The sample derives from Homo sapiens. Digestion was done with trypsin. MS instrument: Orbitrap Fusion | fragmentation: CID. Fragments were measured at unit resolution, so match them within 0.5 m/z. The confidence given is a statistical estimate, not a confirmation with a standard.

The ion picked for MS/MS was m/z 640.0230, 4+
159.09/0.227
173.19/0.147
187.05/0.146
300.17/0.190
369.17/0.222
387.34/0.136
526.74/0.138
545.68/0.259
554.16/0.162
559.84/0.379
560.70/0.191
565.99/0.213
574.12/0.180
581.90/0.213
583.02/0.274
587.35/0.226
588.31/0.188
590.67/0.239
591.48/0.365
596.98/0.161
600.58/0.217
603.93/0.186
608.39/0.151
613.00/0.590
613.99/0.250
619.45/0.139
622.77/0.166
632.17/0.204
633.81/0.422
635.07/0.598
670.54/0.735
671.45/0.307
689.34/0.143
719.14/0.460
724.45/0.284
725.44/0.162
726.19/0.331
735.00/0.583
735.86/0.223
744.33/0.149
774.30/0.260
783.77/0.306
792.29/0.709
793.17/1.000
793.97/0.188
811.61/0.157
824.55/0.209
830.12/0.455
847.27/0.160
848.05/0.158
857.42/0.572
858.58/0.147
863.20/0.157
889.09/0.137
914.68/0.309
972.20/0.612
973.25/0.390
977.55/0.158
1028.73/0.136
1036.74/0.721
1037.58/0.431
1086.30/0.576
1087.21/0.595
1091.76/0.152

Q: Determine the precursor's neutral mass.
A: Applying (m/z − 1.00728) × 4 yields 2556.063 Da.

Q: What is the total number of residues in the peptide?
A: 23 residues in total.

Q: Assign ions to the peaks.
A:
- y3+ +HGS, 300.17
- y5+ +HH, 574.12
- y7+ +LH, 824.55
- y9++ +DL, 526.74
- y11++ +GD, 613.00
- y12++ +D, 670.54
- y13++ +E, 735.00
- y14++ +D, 792.29
- y16++ +DE, 914.68
- y17++ +D, 972.20
- y18++ +E, 1036.74
- y19++ +V, 1086.30
- y19+++, 724.45
- b2+ +SV, 187.05
- b4+ +TV, 387.34
- b4-H2O+, 369.17
- b14-H2O++, 744.33
- a2+, 159.09
- a6+, 587.35
- y11-H2O++ or y16-H2O+++, 603.93

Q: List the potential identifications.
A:
* SVTVVEDDEDEDGDDLLHHHHGS | 99%

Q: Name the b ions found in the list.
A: b2 and b4.